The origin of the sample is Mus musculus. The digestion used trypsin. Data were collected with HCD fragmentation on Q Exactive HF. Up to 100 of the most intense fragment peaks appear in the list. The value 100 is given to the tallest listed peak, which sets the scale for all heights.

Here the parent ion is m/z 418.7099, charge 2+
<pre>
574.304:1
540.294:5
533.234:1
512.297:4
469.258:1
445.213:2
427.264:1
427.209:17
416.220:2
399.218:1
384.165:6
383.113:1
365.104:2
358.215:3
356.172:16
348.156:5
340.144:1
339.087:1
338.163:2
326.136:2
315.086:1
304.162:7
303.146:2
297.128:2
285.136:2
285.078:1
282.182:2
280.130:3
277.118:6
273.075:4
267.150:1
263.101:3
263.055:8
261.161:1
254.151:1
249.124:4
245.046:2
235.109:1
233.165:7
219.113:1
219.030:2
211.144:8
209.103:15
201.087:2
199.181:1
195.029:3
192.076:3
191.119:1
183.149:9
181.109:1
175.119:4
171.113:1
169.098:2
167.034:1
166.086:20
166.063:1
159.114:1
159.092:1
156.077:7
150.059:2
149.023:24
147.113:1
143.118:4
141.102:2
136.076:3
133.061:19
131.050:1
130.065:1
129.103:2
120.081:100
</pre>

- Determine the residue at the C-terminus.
  F = phenylalanine.

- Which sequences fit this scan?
  AHFAIMF (very likely)

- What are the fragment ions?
  120.081 is imm F, 166.086 is y(1), 427.209 is b(4), 356.172 is b(3), 209.103 is b(2), 540.294 is b(5), 512.297 is a(5), 285.136 is int(HF), 338.163 is b(3)-H2O, 297.128 is y(2), 469.258 is int(HFAI), 181.109 is a(2), 219.113 is int(FA), 191.119 is int(FA-CO)

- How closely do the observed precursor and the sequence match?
  Calculation gives m/z 418.7098, hence an error of +0.2 ppm.